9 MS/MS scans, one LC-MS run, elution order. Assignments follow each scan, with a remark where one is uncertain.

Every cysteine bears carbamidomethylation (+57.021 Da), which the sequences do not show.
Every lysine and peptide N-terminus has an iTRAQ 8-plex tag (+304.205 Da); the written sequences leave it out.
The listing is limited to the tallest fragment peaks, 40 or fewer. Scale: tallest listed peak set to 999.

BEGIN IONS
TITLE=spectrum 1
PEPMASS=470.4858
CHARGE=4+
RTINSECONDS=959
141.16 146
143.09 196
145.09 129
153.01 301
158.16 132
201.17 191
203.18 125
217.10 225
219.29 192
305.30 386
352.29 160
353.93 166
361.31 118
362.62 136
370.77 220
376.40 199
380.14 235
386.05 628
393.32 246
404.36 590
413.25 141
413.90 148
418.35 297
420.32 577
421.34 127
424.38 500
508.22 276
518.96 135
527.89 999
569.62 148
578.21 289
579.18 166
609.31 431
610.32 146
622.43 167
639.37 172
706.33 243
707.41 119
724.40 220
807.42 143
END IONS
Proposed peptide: DSDKTDTDW[Dioxidation]R
Probability: 0.85
Next best: other (confidence 0.15)
Modified residues: dioxidation on W9; Calculated mass: 1877.9217 Da; Error: -4.0 ppm; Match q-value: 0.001
Fragment assignments:
393.32  y2
508.22  y3
609.31  y4
305.30  y4^2+
724.40  y5
362.62  y5^2+
413.25  y6^2+
420.32  b1
622.43  b3
527.89  b4^2+
158.16  y1-17
706.33  y5-18
807.42  y6-18
404.36  y6-18^2+
569.62  b5-18^2+
421.34  b1 M+1
610.32  y4 M+1
707.41  y5-18 M+1

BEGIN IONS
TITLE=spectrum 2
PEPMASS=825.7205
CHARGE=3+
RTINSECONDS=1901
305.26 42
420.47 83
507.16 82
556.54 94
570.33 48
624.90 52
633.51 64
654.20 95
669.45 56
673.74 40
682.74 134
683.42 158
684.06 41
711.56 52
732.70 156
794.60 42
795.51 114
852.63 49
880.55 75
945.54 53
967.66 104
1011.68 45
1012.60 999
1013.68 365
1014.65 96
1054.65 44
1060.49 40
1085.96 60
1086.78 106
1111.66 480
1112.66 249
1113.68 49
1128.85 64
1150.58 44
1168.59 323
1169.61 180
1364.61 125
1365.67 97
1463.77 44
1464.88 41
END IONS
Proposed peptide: DNGCSATVGPSSRSANSSMER picked at isotope +1
Probability: 0.50
Next best: other (confidence 0.50)
Fragment assignments:
305.26  y5^2+
683.42  y13^2+
732.70  y14^2+
420.47  b1
1085.96  b19^2+
1150.58  b20^2+
1011.68  b18-18^2+

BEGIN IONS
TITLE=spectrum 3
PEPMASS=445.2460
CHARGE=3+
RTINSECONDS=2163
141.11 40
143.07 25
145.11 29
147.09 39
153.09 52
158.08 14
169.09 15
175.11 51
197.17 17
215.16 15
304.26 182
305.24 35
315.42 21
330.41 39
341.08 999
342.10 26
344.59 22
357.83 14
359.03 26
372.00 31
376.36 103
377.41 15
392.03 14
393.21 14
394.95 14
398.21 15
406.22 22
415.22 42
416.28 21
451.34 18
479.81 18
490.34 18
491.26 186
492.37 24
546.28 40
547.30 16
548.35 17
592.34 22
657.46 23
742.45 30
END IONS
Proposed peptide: ADTLT[Dehydrated]LEER
Probability: 0.85
Next best: other (confidence 0.15)
Modified residues: dehydration on T5; Calculated mass: 1332.7192 Da; Error: -2.3 ppm; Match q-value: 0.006
Fragment assignments:
175.11  y1
304.26  y2
546.28  y4
315.42  y5^2+
742.45  y6
376.36  b1
491.26  b2
592.34  b3
415.22  y3-18
377.41  b1 M+1
492.37  b2 M+1
547.30  y4 M+1

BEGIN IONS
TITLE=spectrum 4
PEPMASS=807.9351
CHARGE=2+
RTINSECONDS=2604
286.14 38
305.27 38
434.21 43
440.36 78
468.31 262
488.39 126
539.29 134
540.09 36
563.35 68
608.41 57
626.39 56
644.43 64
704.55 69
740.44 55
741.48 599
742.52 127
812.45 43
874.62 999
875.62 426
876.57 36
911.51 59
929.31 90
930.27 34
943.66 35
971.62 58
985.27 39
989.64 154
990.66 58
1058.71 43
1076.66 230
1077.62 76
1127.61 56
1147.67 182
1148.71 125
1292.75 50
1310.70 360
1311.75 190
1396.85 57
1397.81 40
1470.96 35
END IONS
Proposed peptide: YASN[Deamidated]AVSESLIR
Probability: 0.99
Modified residues: deamidation on N4; Calculated mass: 1613.8568 Da; Error: -0.7 ppm; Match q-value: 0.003
Fragment assignments:
488.39  y4
704.55  y6
874.62  y8
989.64  y9
1076.66  y10
1147.67  y11
468.31  b1
539.29  b2
626.39  b3
741.48  b4
812.45  b5
911.51  b6
1127.61  b8
971.62  y9-18
1058.71  y10-18
608.41  b3-18
1310.70  b10-17
440.36  a1
540.09  b2 M+1
742.52  b4 M+1
875.62  y8 M+1
990.66  y9 M+1
1077.62  y10 M+1
1148.71  y11 M+1
1311.75  b10-17 M+1

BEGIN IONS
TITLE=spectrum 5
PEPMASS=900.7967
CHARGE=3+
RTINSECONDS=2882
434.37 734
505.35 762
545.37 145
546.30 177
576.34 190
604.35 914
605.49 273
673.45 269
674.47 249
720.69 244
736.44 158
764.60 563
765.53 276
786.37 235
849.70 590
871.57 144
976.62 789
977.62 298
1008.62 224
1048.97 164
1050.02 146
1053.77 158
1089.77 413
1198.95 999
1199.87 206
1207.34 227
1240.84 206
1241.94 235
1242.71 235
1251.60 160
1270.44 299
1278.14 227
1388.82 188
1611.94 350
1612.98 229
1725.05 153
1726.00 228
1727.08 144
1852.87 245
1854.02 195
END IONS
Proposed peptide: EAVCIVLSD[Dehydrated]DTCSDEKIR
Probability: 0.20
Next best: EAVCIVLSDD[Dehydrated]TCSDEKIR (confidence 0.20); EAVCIVLS[Dehydrated]DDTCSDEKIR (confidence 0.15); EAVCIVLSDDT[Dehydrated]CSDEKIR (confidence 0.15); other (confidence 0.30)
The doubt is over which residue is modified.
Fragment assignments under the best match:
720.69  y3
849.70  y4
1611.94  y11
1725.05  y12
1048.97  y15^2+
434.37  b1
505.35  b2
604.35  b3
764.60  b4
976.62  b6
1089.77  b7
1388.82  b10
1207.34  b16^2+
736.44  a4 or b11-18^2+
605.49  b3 M+1
765.53  b4 M+1
977.62  b6 M+1
1612.98  y11 M+1

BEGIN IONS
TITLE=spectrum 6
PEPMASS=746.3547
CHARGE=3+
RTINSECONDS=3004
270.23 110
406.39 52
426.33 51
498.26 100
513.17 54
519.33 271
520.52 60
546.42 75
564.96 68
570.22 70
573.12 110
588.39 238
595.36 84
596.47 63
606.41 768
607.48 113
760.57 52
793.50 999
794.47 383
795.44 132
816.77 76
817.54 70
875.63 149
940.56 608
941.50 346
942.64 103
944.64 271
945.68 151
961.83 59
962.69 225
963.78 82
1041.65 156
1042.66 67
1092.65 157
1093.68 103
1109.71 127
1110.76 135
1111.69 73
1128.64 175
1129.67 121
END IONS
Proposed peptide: TLSPGDSFSTFDT[Dehydrated]PYCR
Probability: 0.45
Next best: TLSPGDSFSTFD[Dehydrated]TPYCR (confidence 0.35); TLSPGDSFST[Dehydrated]FDTPYCR (confidence 0.05); other (confidence 0.15)
The doubt is over which residue is modified.
Fragment assignments under the best match:
498.26  y3
595.36  y4
793.50  y6
940.56  y7
1041.65  y8
1128.64  y9
564.96  y9^2+
816.77  y14^2+
406.39  b1
606.41  b3
760.57  b5
875.63  b6
962.69  b7
1109.71  b8
944.64  b7-18
546.42  b8-18^2+
607.48  b3 M+1
794.47  y6 M+1
941.50  y7 M+1
945.68  b7-18 M+1
963.78  b7 M+1
1042.66  y8 M+1
1129.67  y9 M+1

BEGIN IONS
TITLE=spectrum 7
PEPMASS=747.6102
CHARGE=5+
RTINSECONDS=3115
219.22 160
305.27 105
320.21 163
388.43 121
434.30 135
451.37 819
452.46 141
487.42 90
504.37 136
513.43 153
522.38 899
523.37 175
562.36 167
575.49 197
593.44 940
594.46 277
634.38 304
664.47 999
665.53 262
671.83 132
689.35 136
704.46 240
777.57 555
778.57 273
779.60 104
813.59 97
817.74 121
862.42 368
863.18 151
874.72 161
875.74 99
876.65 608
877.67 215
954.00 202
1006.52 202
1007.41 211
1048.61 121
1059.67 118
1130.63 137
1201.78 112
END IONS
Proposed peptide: TEEIVN[Deamidated]GM[Oxidation]IEAAKPVYTLDCPLAAAK
Probability: 0.35
Next best: other (confidence 0.65)
Fragment assignments:
451.37  y1
522.38  y2
593.44  y3
664.47  y4
777.57  y5
874.72  y6
813.59  y12^2+
862.42  y13^2+
876.65  b5
1048.61  b7
1006.52  b13^2+
434.30  y1-17
504.37  y2-18
575.49  y8^2+ or y3-18
452.46  y1 M+1
523.37  y2 M+1
594.46  y3 M+1
665.53  y4 M+1
778.57  y5 M+1
875.74  y6 M+1
877.67  b5 M+1

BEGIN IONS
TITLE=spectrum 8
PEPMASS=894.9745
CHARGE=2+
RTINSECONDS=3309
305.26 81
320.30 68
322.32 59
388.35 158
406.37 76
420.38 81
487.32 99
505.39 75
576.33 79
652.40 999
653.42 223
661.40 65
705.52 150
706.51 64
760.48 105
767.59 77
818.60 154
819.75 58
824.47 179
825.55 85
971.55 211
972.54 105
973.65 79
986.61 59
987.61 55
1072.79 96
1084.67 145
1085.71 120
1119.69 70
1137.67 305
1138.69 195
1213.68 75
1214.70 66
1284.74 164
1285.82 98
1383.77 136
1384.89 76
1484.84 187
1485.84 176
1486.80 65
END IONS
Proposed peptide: TVAEIFGN[Deamidated]SNYLR
Probability: 0.98
Modified residues: deamidation on N8; Calculated mass: 1787.9361 Da; Error: -0.9 ppm; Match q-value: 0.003
Fragment assignments:
652.40  y5
767.59  y6
824.47  y7
971.55  y8
1084.67  y9
1213.68  y10
1284.74  y11
1383.77  y12
406.37  b1
505.39  b2
576.33  b3
705.52  b4
818.60  b5
1137.67  b8
487.32  b2-18
1119.69  b8-18
1484.84  b11-17
653.42  y5 M+1
706.51  b4 M+1
819.75  b5 M+1
825.55  y7 M+1
972.54  y8 M+1
1085.71  y9 M+1
1138.69  b8 M+1
1214.70  y10 M+1
1285.82  y11 M+1
1384.89  y12 M+1
1485.84  b11-17 M+1

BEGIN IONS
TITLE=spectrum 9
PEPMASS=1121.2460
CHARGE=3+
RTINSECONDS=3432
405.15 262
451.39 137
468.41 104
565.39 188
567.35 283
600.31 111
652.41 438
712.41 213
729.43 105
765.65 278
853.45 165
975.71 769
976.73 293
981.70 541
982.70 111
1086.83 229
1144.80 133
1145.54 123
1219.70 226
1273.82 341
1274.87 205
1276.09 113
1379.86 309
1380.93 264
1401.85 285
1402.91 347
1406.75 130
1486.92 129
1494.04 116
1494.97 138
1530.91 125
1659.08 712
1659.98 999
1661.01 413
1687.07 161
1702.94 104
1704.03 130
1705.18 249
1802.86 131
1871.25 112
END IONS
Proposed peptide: YVW[Oxidation]LVYEQEQPLNCDEPILSNK
Probability: 0.70
Next best: other (confidence 0.30)
Fragment assignments:
451.39  y1
565.39  y2
652.41  y3
765.65  y4
975.71  y6
1219.70  y8
1379.86  y9
1494.04  y10
1704.03  y12
468.41  b1
567.35  b2
981.70  b5
1144.80  b6
1273.82  b7
1401.85  b8
1530.91  b9
1659.08  b10
1086.83  y7-18
976.73  y6 M+1
982.70  b5 M+1
1274.87  b7 M+1
1380.93  y9 M+1

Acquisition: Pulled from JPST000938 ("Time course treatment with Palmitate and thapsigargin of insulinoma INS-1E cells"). Sample: Rattus rattus. Recorded for this sample: material: INS-1E insulinoma cells; strain: INS-1E. Proteolysis was carried out with trypsin. Mass spectrometer: LTQ Orbitrap Velos. Fragmentation method: CID. Fragment m/z values are accurate only to about 0.5.